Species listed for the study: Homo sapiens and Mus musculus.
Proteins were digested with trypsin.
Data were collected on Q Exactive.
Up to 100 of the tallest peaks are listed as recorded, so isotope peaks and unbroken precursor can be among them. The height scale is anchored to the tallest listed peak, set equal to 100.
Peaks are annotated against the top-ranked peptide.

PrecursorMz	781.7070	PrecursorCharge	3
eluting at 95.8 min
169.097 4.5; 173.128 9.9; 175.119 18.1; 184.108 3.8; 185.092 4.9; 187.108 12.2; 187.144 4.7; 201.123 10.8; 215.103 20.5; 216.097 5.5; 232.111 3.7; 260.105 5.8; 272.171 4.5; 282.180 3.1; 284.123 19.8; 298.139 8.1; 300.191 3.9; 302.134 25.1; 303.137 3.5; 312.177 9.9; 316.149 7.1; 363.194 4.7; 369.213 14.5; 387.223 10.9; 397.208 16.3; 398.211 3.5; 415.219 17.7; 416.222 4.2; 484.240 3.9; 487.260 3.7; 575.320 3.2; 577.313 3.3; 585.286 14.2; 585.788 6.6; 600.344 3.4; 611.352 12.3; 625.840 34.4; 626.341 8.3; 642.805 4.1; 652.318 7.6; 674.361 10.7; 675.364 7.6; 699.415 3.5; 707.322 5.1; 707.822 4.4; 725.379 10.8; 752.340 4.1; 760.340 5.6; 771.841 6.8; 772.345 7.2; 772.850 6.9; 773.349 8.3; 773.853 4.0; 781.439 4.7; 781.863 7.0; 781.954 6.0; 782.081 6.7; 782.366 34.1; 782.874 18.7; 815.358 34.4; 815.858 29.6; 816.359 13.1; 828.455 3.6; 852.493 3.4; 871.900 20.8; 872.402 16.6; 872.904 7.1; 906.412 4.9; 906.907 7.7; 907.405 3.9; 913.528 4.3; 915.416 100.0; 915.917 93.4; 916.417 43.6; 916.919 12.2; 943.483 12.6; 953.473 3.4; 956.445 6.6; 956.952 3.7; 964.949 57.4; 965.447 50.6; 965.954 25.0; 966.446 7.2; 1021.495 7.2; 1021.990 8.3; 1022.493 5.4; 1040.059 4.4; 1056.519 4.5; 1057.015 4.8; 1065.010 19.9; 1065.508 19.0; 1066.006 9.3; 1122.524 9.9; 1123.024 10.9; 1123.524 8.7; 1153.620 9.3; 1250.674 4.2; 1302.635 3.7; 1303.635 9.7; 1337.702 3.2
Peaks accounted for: int. SL-CO (173.128); y1 (175.119); a2 (187.108); int. SL (201.123); b2 (215.103); int. SLV-H2O (282.180); b3-H2O (284.123); int. DSL-H2O (298.139); int. SLV (300.191); b3 (302.134); b3 13C (303.137); y2 (312.177); int. DSL (316.149); y5++ (363.194); a4 (387.223); b4-H2O (397.208); b4-H2O 13C (398.211); b4 (415.219); b4 13C (416.222); y9++ (585.286); y9++ 13C (585.788); y10++ (642.805); y11++ (707.322); y11++ 13C (707.822); y5 (725.379); y12++ (771.841); y12++ 13C (772.345); y12++ 13C2 (772.850); y12++ 13C3 (773.349); y13++ (815.358); y13++ 13C (815.858); y13++ 13C2 (816.359); y14++ (871.900); y14++ 13C (872.402); y14++ 13C2 (872.904); y15-H2O++ (906.412); y15-NH3++ (906.907); y15-NH3++ 13C (907.405); y15++ (915.416); y15++ 13C (915.917); y15++ 13C2 (916.417); y15++ 13C3 (916.919); y16-NH3++ (956.445); y16-NH3++ 13C (956.952); y16++ (964.949); y16++ 13C (965.447); y16++ 13C2 (965.954); y17++ (1021.495); y17++ 13C (1021.990); y17++ 13C2 (1022.493); y18++ (1065.010); y18++ 13C (1065.508); y18++ 13C2 (1066.006); y19++ (1122.524); y19++ 13C (1123.024); y19++ 13C2 (1123.524)
Plausible peptides:
1. VDSLVSLSEEDLESDQREHR - 99%
Modifications: none
Elemental formula: C95H155N29O40
Monoisotopic mass: 2342.0986 Da
Precursor error: +0.2 ppm
Matched intensity: 74%
Bond coverage: 14 of 19
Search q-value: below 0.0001
Protein match: A-kinase anchor protein 13 (AKAP13, Q12802)
Position in protein: 1640-1659
Residues the ladder does not order: L12-D15, Q16-E18
Looks chimeric with: EPSPPIDEVINTPR, charge 2, m/z 782.41; its peaks: y2 (272.171); y4 (487.260); y5 (600.344); y6 (699.415); y7 (828.455); y8 (943.483); y10 (1153.620); y11 (1250.674); y12 (1337.702)